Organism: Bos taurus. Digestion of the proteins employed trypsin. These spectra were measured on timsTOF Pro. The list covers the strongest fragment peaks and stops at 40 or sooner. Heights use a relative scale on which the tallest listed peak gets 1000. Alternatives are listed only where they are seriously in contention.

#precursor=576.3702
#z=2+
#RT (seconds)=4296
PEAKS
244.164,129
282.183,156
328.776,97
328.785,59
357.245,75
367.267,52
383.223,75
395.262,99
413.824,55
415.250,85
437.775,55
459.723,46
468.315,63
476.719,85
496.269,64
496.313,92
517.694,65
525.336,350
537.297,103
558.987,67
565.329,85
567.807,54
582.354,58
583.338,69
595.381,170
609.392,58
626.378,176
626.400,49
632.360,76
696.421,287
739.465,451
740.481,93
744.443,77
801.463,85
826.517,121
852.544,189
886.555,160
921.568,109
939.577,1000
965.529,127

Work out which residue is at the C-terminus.
Lysine, K.

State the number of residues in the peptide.
The peptide is 11 residues long.

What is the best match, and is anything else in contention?
1) VISLLTPALPK (confidence 99%)

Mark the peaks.
244.164 [y2], 282.183 [b3-H2O], 357.245 [y3], 383.223 [int LTPA], 395.262 [b4-H2O], 415.250 [int SLLT], 525.336 [y5], 609.392 [b6-H2O], 626.378 [y6], 739.465 [y7], 852.544 [y8], 921.568 [y9-H2O], 939.577 [y9]